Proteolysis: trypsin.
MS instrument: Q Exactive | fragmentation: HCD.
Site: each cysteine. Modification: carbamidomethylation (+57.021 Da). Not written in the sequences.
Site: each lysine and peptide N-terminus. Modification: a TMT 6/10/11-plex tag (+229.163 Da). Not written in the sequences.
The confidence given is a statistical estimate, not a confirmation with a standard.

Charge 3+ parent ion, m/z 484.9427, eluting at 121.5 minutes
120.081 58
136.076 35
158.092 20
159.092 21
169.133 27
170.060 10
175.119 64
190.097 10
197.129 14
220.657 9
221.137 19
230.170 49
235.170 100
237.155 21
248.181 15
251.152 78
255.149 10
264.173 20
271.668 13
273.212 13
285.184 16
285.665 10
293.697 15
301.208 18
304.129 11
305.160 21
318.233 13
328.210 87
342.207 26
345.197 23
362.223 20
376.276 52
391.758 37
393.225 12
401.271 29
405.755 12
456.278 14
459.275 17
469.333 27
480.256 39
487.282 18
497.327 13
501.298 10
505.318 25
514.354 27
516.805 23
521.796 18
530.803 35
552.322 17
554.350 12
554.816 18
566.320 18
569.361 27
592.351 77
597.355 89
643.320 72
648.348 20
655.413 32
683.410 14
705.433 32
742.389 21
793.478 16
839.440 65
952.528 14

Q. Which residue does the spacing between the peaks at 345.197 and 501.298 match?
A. The spacing of 156.101 matches arginine (R), whose residue mass is 156.101.

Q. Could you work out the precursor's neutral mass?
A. The value is 1451.806 Da, the product of (m/z − 1.00728) and 3.

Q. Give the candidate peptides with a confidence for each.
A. DRIPVYSAFR (99%)

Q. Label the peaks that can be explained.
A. 120.081 imm. F | 136.076 imm. Y | 158.092 y1-17 | 169.133 internal PV-28 | 175.119 y1 | 197.129 internal PV | 230.170 intact tag | 251.152 b2^2 | 305.160 y2-17 | 345.197 b1 | 393.225 y3 | 405.755 b5^2 | 480.256 y4 | 487.282 b6^2 | 501.298 b2 | 521.796 b7-18^2 | 530.803 b7^2 | 554.816 y9^2 | 566.320 b8^2 | 597.355 b3-17 | 643.320 y5 | 742.389 y6 | 793.478 b5-17 | 839.440 y7 | 952.528 y8